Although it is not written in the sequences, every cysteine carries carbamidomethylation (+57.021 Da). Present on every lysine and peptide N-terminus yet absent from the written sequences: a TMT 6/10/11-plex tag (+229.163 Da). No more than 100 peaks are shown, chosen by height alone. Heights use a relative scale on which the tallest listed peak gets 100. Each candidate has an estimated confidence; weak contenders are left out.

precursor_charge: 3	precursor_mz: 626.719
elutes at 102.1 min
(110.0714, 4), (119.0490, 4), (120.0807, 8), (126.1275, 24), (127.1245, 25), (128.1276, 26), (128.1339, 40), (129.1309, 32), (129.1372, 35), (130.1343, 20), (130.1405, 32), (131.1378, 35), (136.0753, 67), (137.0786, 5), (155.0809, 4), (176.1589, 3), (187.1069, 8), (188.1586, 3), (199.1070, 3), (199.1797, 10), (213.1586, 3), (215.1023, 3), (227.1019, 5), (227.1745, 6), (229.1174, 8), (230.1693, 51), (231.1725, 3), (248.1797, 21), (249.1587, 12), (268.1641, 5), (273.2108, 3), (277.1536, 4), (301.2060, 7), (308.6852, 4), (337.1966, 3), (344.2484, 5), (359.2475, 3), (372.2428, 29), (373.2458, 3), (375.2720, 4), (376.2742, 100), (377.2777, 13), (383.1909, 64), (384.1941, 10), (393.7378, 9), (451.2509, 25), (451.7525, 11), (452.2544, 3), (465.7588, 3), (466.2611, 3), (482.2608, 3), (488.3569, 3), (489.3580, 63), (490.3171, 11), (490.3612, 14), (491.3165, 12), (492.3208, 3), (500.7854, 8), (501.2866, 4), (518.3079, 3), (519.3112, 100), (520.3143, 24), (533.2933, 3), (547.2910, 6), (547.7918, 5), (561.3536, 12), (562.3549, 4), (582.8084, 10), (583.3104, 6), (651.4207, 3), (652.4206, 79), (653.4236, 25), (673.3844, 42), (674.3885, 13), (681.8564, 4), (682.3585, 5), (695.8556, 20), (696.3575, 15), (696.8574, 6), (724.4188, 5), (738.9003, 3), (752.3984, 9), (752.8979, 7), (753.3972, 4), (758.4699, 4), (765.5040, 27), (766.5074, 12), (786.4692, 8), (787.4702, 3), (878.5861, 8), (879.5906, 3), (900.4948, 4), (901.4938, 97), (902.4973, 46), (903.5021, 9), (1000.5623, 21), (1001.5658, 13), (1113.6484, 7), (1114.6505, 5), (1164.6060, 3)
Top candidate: AAFPGLDVLIYLK
Probability correct: 99%
Modified residues: only the fixed ones
Calculated monoisotopic mass: 1877.1432 Da
Intensity explained: 83%
Bonds covered: 11 of 12
Taxon: Mus musculus
Precursor neutral mass: 1877.135 Da
Annotated peaks: [(120.08, "imm. F"), (126.13, "tag reporter"), (127.12, "tag reporter"), (128.13, "tag reporter"), (128.13, "tag reporter"), (129.13, "tag reporter"), (129.14, "tag reporter"), (130.13, "tag reporter"), (130.14, "tag reporter"), (131.14, "tag reporter"), (136.08, "imm. Y"), (137.08, "imm. Y M+1"), (155.08, "int PG"), (187.11, "int DV-CO"), (199.18, "int LI-CO"), (213.16, "int VL"), (215.10, "int DV"), (227.17, "int LI"), (229.12, "int LD"), (230.17, "whole tag"), (231.17, "whole tag M+1"), (249.16, "int IY-CO"), (268.16, "int PGL"), (273.21, "a1"), (277.15, "int IY"), (301.21, "b1"), (344.25, "a2"), (359.25, "y1-NH3"), (372.24, "b2"), (373.25, "b2 M+1"), (376.27, "y1"), (377.28, "y1 M+1"), (383.19, "int PGLD"), (384.19, "int PGLD M+1"), (482.26, "int PGLDV"), (489.36, "y2"), (490.36, "y2 M+1"), (491.32, "a3"), (492.32, "a3 M+1"), (519.31, "b3"), (520.31, "b3 M+1"), (652.42, "y3"), (653.42, "y3 M+1"), (673.38, "b5"), (674.39, "b5 M+1"), (758.47, "a6"), (765.50, "y4"), (766.51, "y4 M+1"), (786.47, "b6"), (787.47, "b6 M+1"), (878.59, "y5"), (879.59, "y5 M+1"), (901.49, "b7"), (902.50, "b7 M+1"), (903.50, "b7 M+2"), (1000.56, "b8"), (1001.57, "b8 M+1"), (1113.65, "b9"), (1114.65, "b9 M+1")]

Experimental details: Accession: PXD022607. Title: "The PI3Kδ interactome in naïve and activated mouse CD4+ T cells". Sample from Mus musculus. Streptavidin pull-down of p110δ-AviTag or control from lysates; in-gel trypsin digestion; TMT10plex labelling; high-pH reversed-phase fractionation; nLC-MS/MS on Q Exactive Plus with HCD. Recorded for this sample: material: CD4+ T cell blasts; extract: streptavidin affinity purification; mixed: p110δ-AviTag vs control pull-down, unstimulated vs TCR-stimulated. The protease here was trypsin. Precursors were fragmented using HCD; instrument: Q Exactive Plus.